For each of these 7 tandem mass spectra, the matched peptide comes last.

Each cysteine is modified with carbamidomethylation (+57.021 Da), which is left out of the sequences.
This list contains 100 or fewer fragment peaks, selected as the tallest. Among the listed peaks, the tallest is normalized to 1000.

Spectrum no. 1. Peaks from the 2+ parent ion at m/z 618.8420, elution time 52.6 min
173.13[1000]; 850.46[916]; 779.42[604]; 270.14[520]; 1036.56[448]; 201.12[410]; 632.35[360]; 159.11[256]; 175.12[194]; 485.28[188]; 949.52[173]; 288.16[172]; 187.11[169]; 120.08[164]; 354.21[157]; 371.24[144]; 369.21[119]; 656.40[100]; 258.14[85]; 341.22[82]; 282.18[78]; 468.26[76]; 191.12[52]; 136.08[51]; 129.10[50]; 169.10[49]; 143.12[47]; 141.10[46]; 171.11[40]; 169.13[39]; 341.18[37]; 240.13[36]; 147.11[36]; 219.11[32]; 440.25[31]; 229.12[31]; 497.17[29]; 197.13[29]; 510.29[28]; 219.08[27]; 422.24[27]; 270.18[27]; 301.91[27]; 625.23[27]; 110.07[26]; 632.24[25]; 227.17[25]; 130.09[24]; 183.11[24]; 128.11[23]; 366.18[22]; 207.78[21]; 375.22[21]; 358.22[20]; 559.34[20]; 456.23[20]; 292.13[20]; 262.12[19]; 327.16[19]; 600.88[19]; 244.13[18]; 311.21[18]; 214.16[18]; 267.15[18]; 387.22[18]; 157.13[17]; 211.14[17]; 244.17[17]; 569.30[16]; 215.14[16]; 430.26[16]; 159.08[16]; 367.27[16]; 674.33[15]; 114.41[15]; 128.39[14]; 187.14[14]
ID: SLSVAFFNPVR
Estimated confidence: 99%
Interpreted peaks: 173.13 -> a2, 850.46 -> y7, 779.42 -> y6, 270.14 -> b3-H2O, 1036.56 -> y9, 201.12 -> b2, 632.35 -> y5, 159.11 -> int. SV-CO, 175.12 -> y1, 485.28 -> y4, 949.52 -> y8, 288.16 -> b3, 187.11 -> int. SV, 120.08 -> F immonium, 354.21 -> y3-NH3, 371.24 -> y3, 369.21 -> b4-H2O, 258.14 -> int. SVA, 468.26 -> y4-NH3, 191.12 -> int. AF-CO, 169.10 -> int. SV-H2O, 143.12 -> int. VA-CO, 171.11 -> int. VA, 169.13 -> int. PV-CO, 240.13 -> int. SVA-H2O, 219.11 -> int. AF, 440.25 -> b5-H2O, 197.13 -> int. PV, 183.11 -> b2-H2O, 366.18 -> int. AFF

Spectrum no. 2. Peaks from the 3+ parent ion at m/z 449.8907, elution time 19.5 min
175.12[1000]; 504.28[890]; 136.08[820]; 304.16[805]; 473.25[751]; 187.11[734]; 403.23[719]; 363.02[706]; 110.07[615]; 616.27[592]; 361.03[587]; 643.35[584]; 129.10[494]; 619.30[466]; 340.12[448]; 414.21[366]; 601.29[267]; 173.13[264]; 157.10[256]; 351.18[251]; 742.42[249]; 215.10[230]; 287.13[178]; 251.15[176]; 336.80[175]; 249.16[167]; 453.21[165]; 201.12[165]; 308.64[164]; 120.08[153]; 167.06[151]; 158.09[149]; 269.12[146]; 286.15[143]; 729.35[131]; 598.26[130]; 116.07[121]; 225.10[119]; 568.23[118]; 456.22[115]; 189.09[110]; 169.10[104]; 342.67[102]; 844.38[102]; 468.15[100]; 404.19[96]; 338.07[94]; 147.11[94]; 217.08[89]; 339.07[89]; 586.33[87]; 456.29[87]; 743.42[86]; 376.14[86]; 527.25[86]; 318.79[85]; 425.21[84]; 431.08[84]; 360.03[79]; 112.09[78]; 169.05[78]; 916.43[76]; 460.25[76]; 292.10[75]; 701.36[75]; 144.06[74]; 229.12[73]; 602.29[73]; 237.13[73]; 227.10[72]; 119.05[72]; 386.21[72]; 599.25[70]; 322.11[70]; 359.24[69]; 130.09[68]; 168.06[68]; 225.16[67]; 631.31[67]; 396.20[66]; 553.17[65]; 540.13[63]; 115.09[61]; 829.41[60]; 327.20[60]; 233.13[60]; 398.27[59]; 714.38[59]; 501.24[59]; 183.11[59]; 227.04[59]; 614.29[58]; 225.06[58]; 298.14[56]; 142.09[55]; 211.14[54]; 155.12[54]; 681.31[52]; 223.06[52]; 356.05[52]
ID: YLHSDIDTVER
Estimated confidence: 99%
Interpreted peaks: 175.12 -> y1, 504.28 -> y4, 136.08 -> Y immonium, 304.16 -> y2, 403.23 -> y3, 110.07 -> H immonium, 616.27 -> b5, 619.30 -> y5, 340.12 -> int. HSD, 414.21 -> b3, 601.29 -> y5-H2O, 173.13 -> int. TV-CO, 287.13 -> y2-NH3, 251.15 -> int. LH, 249.16 -> a2, 453.21 -> int. LHSD, 201.12 -> int. TV, 308.64 -> b5++, 158.09 -> y1-NH3, 286.15 -> y2-H2O, 729.35 -> b6, 598.26 -> b5-H2O, 225.10 -> int. HS, 189.09 -> int. DT-CO, 844.38 -> b7, 217.08 -> int. DT, 527.25 -> y9-H2O++, 112.09 -> R-NH3 immonium, 916.43 -> y8-H2O, 701.36 -> a6, 229.12 -> int. DI, 386.21 -> y3-NH3, 322.11 -> int. HSD-H2O, 396.20 -> b3-H2O, 829.41 -> y7-H2O, 714.38 -> y6-H2O, 501.24 -> b4, 183.11 -> int. TV-H2O

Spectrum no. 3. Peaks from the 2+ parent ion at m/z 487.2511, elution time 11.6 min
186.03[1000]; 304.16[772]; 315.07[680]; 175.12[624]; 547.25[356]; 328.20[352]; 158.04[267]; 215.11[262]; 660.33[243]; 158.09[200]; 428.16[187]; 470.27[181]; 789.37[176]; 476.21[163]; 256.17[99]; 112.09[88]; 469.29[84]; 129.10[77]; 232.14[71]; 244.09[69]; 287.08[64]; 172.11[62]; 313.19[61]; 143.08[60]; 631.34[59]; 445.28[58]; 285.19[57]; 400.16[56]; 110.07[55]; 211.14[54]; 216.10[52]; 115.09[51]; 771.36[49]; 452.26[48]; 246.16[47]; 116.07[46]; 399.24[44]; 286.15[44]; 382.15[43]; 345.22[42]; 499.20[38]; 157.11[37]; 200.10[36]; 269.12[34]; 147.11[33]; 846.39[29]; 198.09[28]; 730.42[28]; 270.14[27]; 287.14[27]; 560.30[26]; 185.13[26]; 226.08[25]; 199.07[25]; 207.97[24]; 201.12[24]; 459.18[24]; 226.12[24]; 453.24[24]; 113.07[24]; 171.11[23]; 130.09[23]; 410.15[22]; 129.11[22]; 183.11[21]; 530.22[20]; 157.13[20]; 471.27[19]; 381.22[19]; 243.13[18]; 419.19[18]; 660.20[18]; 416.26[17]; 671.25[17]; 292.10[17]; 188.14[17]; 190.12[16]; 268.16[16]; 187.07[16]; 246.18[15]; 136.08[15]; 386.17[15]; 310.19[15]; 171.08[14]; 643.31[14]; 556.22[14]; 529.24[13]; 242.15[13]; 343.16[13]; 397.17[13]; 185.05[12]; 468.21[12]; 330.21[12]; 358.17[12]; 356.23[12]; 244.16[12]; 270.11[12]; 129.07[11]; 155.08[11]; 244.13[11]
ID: NEVADAQVK
Estimated confidence: 90%
Interpreted peaks: 129.10 -> y1-H2O, 244.09 -> b2, 631.34 -> y6, 445.28 -> y4, 216.10 -> a2, 147.11 -> y1, 730.42 -> y7, 560.30 -> y5, 226.08 -> b2-H2O, 130.09 -> y1-NH3, 246.18 -> y2, 343.16 -> b3, 397.17 -> b4-NH3, 356.23 -> y3-H2O

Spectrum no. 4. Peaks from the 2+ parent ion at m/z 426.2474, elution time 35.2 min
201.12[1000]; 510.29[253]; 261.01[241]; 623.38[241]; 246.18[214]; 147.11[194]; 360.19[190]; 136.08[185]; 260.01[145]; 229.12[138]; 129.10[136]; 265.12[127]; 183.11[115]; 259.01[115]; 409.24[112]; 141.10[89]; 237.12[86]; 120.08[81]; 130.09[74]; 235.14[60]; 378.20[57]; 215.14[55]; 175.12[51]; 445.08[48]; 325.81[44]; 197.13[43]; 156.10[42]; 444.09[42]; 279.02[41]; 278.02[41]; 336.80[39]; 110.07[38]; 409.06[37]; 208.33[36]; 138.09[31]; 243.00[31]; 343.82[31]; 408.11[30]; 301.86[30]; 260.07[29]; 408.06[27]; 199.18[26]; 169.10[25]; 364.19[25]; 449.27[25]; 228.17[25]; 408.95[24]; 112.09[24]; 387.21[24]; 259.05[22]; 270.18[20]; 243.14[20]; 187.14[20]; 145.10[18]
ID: DLITYVK
Estimated confidence: 98%
Interpreted peaks: 201.12 -> a2, 510.29 -> y4, 623.38 -> y5, 246.18 -> y2, 147.11 -> y1, 360.19 -> int. ITY-H2O, 136.08 -> Y immonium, 229.12 -> b2, 129.10 -> y1-H2O, 265.12 -> int. TY, 409.24 -> y3, 237.12 -> int. TY-CO, 130.09 -> y1-NH3, 378.20 -> int. ITY, 215.14 -> int. IT, 197.13 -> int. IT-H2O, 364.19 -> int. TYV, 228.17 -> y2-H2O, 187.14 -> int. IT-CO

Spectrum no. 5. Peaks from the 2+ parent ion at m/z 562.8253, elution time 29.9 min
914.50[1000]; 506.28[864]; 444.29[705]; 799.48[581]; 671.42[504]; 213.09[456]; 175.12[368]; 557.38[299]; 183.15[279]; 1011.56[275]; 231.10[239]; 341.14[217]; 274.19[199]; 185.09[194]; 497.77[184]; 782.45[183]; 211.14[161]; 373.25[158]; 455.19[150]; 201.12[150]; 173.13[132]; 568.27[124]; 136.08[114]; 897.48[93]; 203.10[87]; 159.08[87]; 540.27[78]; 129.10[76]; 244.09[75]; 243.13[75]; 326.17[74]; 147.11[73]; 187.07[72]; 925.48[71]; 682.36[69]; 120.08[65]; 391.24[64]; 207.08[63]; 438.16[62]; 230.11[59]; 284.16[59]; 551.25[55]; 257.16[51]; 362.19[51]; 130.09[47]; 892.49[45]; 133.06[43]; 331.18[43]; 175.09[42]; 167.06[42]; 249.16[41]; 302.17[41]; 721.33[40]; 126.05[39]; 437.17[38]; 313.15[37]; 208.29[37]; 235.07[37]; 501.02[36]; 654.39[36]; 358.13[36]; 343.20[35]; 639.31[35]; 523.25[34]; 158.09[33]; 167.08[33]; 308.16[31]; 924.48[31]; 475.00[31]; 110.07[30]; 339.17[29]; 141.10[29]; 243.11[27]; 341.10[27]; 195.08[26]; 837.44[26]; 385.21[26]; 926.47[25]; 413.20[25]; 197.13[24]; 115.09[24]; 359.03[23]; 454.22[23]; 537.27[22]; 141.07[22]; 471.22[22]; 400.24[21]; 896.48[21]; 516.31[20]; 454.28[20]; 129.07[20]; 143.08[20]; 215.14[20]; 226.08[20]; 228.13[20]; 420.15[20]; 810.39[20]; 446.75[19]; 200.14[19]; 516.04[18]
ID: LPDQNIAVVR
Estimated confidence: 99%
Interpreted peaks: 914.50 -> y8, 506.28 -> y9++, 444.29 -> y4, 799.48 -> y7, 671.42 -> y6, 213.09 -> int. PD, 175.12 -> y1, 557.38 -> y5, 183.15 -> a2, 1011.56 -> y9, 341.14 -> int. PDQ, 274.19 -> y2, 185.09 -> int. PD-CO, 497.77 -> y9-NH3++, 782.45 -> y7-NH3, 211.14 -> b2, 373.25 -> y3, 455.19 -> int. PDQN, 568.27 -> b5, 897.48 -> y8-NH3, 540.27 -> a5, 244.09 -> int. DQ, 326.17 -> b3, 551.25 -> b5-NH3, 257.16 -> y2-NH3, 654.39 -> y6-NH3, 358.13 -> int. DQN, 639.31 -> int. PDQNIA, 158.09 -> y1-NH3, 308.16 -> b3-H2O, 243.11 -> int. QN, 471.22 -> int. DQNI, 400.24 -> y7++, 228.13 -> int. NI, 200.14 -> int. NI-CO

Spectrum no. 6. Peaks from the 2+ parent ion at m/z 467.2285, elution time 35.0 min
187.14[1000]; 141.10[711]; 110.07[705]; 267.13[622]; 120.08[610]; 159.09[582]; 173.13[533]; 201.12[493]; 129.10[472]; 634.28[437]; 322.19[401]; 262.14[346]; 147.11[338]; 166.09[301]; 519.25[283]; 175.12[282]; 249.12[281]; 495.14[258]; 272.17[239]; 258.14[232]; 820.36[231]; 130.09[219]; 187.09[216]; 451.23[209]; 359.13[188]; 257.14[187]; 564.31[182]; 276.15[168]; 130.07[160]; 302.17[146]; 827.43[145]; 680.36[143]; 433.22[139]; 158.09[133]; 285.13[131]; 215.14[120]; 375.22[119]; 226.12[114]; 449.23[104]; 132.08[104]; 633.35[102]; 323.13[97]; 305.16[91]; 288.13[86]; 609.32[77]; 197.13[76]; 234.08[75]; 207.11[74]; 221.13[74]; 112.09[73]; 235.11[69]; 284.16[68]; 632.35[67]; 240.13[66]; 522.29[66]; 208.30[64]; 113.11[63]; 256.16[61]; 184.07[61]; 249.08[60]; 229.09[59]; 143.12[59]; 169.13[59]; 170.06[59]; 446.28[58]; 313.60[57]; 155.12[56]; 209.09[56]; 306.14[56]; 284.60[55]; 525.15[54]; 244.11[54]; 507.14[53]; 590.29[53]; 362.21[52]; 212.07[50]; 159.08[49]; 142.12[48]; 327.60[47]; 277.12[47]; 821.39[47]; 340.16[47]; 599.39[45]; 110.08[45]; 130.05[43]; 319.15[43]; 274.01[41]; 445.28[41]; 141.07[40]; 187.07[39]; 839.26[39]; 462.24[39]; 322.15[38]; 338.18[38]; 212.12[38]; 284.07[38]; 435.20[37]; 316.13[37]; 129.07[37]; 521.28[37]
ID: LWDGWEK
Estimated confidence: 99%
Interpreted peaks: 159.09 -> W immonium, 129.10 -> y1-H2O, 634.28 -> y5, 147.11 -> y1, 519.25 -> y4, 272.17 -> a2, 258.14 -> y2-H2O, 820.36 -> y6, 130.09 -> y1-NH3, 276.15 -> y2

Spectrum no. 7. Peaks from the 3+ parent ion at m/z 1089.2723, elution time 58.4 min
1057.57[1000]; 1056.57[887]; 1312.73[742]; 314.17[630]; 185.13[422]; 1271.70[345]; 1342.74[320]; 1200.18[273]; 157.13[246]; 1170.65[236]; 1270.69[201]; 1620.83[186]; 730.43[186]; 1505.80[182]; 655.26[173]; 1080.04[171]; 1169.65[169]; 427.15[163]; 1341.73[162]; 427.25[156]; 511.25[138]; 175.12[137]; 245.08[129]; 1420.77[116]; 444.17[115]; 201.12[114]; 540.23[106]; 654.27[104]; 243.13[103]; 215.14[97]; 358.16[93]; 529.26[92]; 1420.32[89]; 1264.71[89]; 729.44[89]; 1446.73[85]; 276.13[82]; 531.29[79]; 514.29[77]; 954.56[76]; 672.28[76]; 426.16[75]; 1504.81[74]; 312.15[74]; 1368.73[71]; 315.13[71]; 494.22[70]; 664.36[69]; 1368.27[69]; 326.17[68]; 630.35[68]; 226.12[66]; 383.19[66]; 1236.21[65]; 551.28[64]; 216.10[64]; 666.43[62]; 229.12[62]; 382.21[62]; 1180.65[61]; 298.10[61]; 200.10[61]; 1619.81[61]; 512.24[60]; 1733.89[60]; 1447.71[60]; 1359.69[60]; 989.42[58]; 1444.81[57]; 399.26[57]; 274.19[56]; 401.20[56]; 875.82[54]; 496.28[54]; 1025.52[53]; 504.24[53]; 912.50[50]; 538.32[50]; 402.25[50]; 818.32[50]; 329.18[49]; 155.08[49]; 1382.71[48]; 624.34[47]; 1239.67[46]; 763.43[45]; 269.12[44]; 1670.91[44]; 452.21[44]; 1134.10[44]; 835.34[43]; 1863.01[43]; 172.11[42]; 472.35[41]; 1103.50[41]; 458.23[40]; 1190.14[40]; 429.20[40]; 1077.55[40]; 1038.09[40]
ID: AIEISQPGAPEVLVVTERPVPEPQAGELLVK
Estimated confidence: 90%
Interpreted peaks: 1312.73 -> y25++, 314.17 -> b3, 185.13 -> b2, 1200.18 -> y22++, 157.13 -> a2, 427.25 -> b4, 729.44 -> y7, 514.29 -> b5, 954.56 -> y9, 326.17 -> int. PEV, 226.12 -> int. PGA, 551.28 -> int. PGAPEV, 1180.65 -> y11, 399.26 -> a4, 496.28 -> b5-H2O, 538.32 -> int. PEVLV, 329.18 -> int. ISQ, 624.34 -> b6-H2O, 452.21 -> int. PEPQ, 472.35 -> y4

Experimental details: Digestion: trypsin. Recorded with HCD fragmentation (instrument: Q Exactive).